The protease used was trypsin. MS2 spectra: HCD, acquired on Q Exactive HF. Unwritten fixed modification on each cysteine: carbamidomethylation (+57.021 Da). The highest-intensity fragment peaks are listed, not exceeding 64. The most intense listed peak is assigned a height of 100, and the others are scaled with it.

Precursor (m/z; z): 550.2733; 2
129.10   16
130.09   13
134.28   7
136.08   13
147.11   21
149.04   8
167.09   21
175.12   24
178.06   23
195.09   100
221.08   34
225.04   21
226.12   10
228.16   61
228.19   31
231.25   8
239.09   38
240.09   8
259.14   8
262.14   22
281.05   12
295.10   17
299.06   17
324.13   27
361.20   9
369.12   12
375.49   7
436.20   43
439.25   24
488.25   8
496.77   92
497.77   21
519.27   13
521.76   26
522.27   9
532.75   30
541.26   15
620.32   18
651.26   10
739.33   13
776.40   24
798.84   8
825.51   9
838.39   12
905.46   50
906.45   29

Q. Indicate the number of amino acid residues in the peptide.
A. A total of 11 residues.

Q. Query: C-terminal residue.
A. Lysine (K)

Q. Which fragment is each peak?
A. y1 +K 147.11, y2 +D 262.14, y3 +V 361.20, y5 +SA 519.27, y6 +T 620.32, y8 +GV 776.40, y9 +E 905.46, y10(2+) +H 521.76, b2 +GH 195.09, b3 +E 324.13, b8 739.33, b9 +V 838.39, y1-H2O 129.10, y1-NH3 130.09, a2 167.09, precursor-H2O(2+) 541.26

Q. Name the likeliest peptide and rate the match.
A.
#1 GHEGVTSAVDK: 99%

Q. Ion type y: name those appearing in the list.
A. y1, y2, y3, y5, y6, y8, y9 and y10.

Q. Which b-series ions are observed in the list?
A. b2, b3, b8 and b9.